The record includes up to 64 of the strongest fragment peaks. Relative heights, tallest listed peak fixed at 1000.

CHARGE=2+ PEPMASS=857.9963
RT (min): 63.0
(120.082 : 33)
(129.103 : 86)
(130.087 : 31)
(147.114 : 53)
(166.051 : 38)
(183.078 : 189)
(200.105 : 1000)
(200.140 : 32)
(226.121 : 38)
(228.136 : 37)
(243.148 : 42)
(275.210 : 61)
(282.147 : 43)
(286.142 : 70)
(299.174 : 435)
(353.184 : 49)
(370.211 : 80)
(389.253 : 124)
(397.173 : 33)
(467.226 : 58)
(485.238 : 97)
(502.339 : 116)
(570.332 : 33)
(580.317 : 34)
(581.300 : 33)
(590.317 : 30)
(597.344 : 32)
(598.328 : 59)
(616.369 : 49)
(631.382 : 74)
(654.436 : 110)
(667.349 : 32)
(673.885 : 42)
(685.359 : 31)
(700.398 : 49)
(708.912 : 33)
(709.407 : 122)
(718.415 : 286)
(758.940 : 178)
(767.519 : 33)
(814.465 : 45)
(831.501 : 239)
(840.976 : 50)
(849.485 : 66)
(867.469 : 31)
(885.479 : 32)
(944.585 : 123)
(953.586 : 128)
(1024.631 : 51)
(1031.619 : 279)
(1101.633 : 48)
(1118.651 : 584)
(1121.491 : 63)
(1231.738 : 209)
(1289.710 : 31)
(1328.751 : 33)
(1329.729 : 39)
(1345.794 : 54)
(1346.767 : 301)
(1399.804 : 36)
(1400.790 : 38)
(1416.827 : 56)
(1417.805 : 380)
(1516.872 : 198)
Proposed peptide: AQVANLSSLLSELNKK [near certain, 99%]
PTMs: none | Formula: C74H131N21O25 | Calculated monoisotopic mass: 1713.9625 Da | Intensity explained: 66% | Backbone bonds with an ion: 14 of 15 | Organism: Homo sapiens | Order taken from the database: A1-Q2
Peaks accounted for: {"b2": 200.105, "y10": 1118.651, "b3": 299.174, "y6": 718.415, "y9": 1031.619, "y7": 831.501, "y11": 1231.738, "b2-NH3": 183.078, "y3": 389.253, "y8": 944.585, "y4": 502.339, "y1-H2O": 129.103, "b4": 370.211, "y5": 631.382, "parent-NH3 2+": 849.485, "y2": 275.210, "b5-NH3": 467.226, "y13": 1416.827, "y1": 147.114, "b4-NH3": 353.184, "y6-H2O": 700.398, "y11 2+": 616.369, "y10-NH3": 1101.633, "b3-NH3": 282.147, "NK internal": 243.148, "QV internal": 228.136, "b6-NH3": 580.317, "y13 2+": 708.912, "y12-NH3": 1328.751, "QV-CO internal": 200.140, "b6": 597.344, "b7-NH3": 667.349, "y1-NH3": 130.087, "b9-NH3": 867.469}

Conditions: The sample comes from Homo sapiens. The proteins were cleaved with trypsin. The peptide ions were fragmented by HCD.